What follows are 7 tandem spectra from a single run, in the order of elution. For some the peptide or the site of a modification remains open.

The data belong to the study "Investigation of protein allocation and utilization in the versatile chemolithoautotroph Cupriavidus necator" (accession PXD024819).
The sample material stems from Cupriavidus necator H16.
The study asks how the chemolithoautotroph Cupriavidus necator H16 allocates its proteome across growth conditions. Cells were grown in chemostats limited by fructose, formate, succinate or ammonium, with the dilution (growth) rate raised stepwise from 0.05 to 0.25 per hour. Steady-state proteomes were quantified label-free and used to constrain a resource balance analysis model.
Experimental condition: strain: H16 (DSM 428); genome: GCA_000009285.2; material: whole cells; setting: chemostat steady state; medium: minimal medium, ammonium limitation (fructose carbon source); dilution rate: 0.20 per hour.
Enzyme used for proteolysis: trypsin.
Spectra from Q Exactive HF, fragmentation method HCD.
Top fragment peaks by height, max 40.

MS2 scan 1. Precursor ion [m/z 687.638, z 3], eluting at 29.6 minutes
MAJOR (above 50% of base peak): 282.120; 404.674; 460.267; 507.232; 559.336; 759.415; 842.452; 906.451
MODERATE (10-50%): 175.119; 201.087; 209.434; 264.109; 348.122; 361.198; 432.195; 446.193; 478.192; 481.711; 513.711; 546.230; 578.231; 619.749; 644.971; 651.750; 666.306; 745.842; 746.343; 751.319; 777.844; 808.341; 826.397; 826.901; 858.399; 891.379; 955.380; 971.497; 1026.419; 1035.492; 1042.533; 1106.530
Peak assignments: 175.12 [y(1) +R] | 361.20 [y(2) +W] | 460.27 [y(3) +V] | 559.34 [y(4) +V] | 759.42 [y(6) +AE] | 906.45 [y(7) +M[+15.9949]] | 1035.49 [y(8) +E] | 1106.53 [y(9) +A] | 777.84 [y(13)^2] | 282.12 [b(3) +SGH] | 507.23 [b(6) +PGA] | 955.38 [b(10)] | 478.19 [b(10)^2] | 1026.42 [b(11) +A] | 513.71 [b(11)^2] | 578.23 [b(12)^2 +E] | 651.75 [b(13)^2 +M[+15.9949]] | 842.45 [y(7)-CH4SO] | 971.50 [y(8)-CH4SO] | 1042.53 [y(9)-CH4SO] | 745.84 [y(13)-CH4SO^2] | 264.11 [b(3)-H2O] | 666.31 [precursor-CH4SO^3] | 201.09 [AE internal] | 348.12 [AEM[+15.9949] internal] | 746.34 [y(13)-CH4SO^2+i]
Peptide: SGHPGAPM[+31.9898]GMAEM[+15.9949]AEVVWR, probability 60%; else SGHPGAPMGM[+31.9898]AEM[+15.9949]AEVVWR, probability 30%

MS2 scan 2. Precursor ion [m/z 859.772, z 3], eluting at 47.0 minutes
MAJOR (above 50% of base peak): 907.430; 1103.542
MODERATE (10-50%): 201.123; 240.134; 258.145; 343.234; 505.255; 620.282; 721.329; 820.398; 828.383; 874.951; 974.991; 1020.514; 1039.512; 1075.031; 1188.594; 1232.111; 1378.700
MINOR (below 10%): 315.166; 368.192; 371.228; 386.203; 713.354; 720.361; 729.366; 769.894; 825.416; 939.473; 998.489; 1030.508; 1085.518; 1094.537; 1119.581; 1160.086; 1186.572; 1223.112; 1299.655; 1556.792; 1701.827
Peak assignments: 505.26 [y(4)] | 620.28 [y(5) +D] | 721.33 [y(6) +T] | 820.40 [y(7) +V] | 907.43 [y(8) +S] | 1020.51 [y(9) +I] | 1119.58 [y(10) +V] | 1378.70 [y(13) +TGT] | 825.42 [y(15)^2 +RN[+0.9840]] | 874.95 [y(16)^2 +V] | 939.47 [y(17)^2 +E] | 974.99 [y(18)^2 +A] | 1039.51 [y(19)^2 +E] | 1075.03 [y(20)^2 +A] | 1103.54 [y(21)^2 +G] | 1160.09 [y(22)^2 +L] | 1188.59 [y(23)^2 +G] | 1232.11 [y(24)^2 +S] | 201.12 [b(2) +IS] | 258.15 [b(3) +G] | 371.23 [b(4) +L] | 1299.66 [b(13)] | 729.37 [b(15)^2 +GT] | 1556.79 [b(16) +V] | 1030.51 [y(19)-H2O^2] | 1094.54 [y(21)-H2O^2] | 1223.11 [y(24)-H2O^2] | 240.13 [b(3)-H2O] | 720.36 [b(15)-H2O^2] | 769.89 [b(16)-H2O^2] | 343.23 [a(4)] | 315.17 [SGLG internal]
Peptide: ISGLGAEAEVRN[+0.9840]TGTVISVTDGIC[+57.0215]R isolated at M+1, probability 90%
Share of listed intensity explained: 93%

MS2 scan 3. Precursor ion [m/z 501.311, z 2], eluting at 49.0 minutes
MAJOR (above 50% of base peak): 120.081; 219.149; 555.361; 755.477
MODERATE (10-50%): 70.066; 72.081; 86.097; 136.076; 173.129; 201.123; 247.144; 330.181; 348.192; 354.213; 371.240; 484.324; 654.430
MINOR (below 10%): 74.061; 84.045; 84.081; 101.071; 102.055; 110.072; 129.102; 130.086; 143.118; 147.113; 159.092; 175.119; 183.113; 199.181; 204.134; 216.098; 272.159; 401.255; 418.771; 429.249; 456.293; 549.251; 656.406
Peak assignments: 371.24 [y(3) +PRV] | 484.32 [y(4) +L] | 555.36 [y(5) +A] | 654.43 [y(6) +V] | 755.48 [y(7) +T] | 247.14 [b(2) +FV] | 348.19 [b(3) +T] | 354.21 [y(3)-NH3] | 418.77 [y(8)-H2O^2] | 330.18 [b(3)-H2O] | 429.25 [b(4)-H2O] | 219.15 [a(2)] | 173.13 [VT-CO internal] | 183.11 [VT-H2O internal] | 201.12 [VT internal] | 272.16 [TVA internal] | 70.07 [immonium P] | 72.08 [immonium V] | 74.06 [immonium T] | 86.10 [immonium L/I] | 120.08 [immonium F]
Peptide: FVTVALPRV, probability 99%
Share of listed intensity explained: 87%

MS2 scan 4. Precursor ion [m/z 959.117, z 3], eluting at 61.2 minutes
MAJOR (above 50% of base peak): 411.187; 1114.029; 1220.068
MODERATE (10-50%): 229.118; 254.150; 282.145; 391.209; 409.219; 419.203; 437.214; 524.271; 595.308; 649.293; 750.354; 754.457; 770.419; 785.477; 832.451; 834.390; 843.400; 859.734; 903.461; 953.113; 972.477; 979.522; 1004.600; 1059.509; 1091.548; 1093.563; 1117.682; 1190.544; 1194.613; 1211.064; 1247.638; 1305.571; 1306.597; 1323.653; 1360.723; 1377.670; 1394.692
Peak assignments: 770.42 [y(6)] | 972.48 [y(8) +SD] | 1059.51 [y(9) +S] | 1190.54 [y(10) +M] | 1305.57 [y(11) +D] | 1114.03 [y(18)^2] | 1220.07 [y(20)^2 +PN[+0.9840]] | 437.21 [b(4)] | 649.29 [b(6) +PN[+0.9840]] | 843.40 [b(14)^2] | 1211.06 [y(20)-H2O^2] | 282.15 [b(3)-H2O] | 419.20 [b(4)-H2O] | 834.39 [b(14)-H2O^2] | 409.22 [a(4)] | 953.11 [precursor-H2O^3] | 229.12 [EV internal]
Peptide: EGIHPN[+0.9840]YREVVFQDMSSDFSFITR, probability 90%
Share of listed intensity explained: 47%

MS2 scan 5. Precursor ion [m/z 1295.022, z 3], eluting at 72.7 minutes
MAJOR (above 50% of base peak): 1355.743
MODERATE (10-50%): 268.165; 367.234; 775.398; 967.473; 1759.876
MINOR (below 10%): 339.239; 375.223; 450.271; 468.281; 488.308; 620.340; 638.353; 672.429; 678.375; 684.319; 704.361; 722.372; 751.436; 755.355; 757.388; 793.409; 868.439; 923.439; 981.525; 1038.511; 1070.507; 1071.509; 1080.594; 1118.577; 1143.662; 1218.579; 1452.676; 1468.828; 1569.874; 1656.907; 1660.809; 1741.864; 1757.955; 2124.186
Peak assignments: 375.22 [y(3) +VEK] | 488.31 [y(4) +L] | 672.43 [y(6) +AI] | 1143.66 [y(10)] | 1355.74 [y(12) +PD] | 678.38 [y(12)^2] | 1468.83 [y(13) +I] | 1569.87 [y(14) +T] | 1656.91 [y(15) +S] | 1757.96 [y(16) +T] | 2124.19 [y(20)] | 722.37 [b(7)] | 793.41 [b(8) +A] | 1118.58 [b(11) +PDI] | 1660.81 [b(17)] | 1759.88 [b(18) +V] | 704.36 [b(7)-H2O] | 775.40 [b(8)-H2O] | 1741.86 [b(18)-H2O] | 268.17 [PVA internal] | 367.23 [AVVP internal] | 468.28 [PVAVT internal] | 684.32 [PDTEQI internal]
Peptide: STAITFTAPDIAEN[+0.9840]GAVVPVAVTSTIPDTEQIAILVEK, probability 80%

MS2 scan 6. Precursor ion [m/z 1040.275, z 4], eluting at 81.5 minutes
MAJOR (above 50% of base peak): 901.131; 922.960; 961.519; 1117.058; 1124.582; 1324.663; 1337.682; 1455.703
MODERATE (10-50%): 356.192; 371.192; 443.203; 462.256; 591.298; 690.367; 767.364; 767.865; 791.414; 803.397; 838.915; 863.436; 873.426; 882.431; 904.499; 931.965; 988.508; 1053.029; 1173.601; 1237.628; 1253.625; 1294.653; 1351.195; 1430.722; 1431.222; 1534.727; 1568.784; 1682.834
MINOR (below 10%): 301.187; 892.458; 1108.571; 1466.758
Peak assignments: 462.26 [y(4)] | 591.30 [y(5) +E] | 690.37 [y(6) +V] | 791.41 [y(7) +T] | 904.50 [y(8) +L] | 961.52 [y(9) +G] | 1124.58 [y(10) +Y] | 1253.63 [y(11) +E] | 1324.66 [y(12) +A] | 1455.70 [y(13) +M] | 1568.78 [y(14) +L] | 1682.83 [y(15) +N] | 803.40 [b(15)^2] | 838.92 [b(16)^2 +A] | 882.43 [b(17)^2 +S] | 931.97 [b(18)^2 +V] | 988.51 [b(19)^2 +I] | 1053.03 [b(20)^2 +E] | 1117.06 [b(21)^2 +Q] | 1173.60 [b(22)^2 +I] | 1237.63 [b(23)^2 +Q] | 1294.65 [b(24)^2 +N] | 863.44 [b(24)^3] | 1351.20 [b(25)^2 +L] | 901.13 [b(25)^3] | 873.43 [b(17)-H2O^2] | 922.96 [b(18)-H2O^2] | 356.19 [IQN internal] | 371.19 [IEQ internal]
Peptide: AALEAHLEEARAN[+0.9840]EVASVIEQIQNLMAEYGLTVEDVTK isolated at M+2, probability 90%
Share of listed intensity explained: 82%

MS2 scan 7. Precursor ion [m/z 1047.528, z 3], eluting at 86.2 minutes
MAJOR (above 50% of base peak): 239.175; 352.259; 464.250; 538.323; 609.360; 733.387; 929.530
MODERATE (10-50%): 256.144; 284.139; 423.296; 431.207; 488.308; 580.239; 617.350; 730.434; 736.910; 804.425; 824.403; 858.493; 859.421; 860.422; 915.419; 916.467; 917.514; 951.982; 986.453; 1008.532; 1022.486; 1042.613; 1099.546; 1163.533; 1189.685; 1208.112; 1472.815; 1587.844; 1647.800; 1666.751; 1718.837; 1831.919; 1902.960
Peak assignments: 488.31 [y(4)] | 617.35 [y(5) +E] | 730.43 [y(6) +I] | 858.49 [y(7) +Q] | 929.53 [y(8) +A] | 1042.61 [y(9) +L] | 1189.69 [y(10) +F] | 1472.82 [y(12) +PW] | 736.91 [y(12)^2] | 1587.84 [y(13) +D] | 859.42 [b(8)] | 1022.49 [b(9) +Y] | 1666.75 [b(15)] | 284.14 [b(3)-H2O] | 431.21 [PWF internal] | 860.42 [b(8)+i]
Peptide: LGMSLEEVYAETDIDPWFLAQIEDIIK isolated at M+2, probability 90%
Share of listed intensity explained: 33%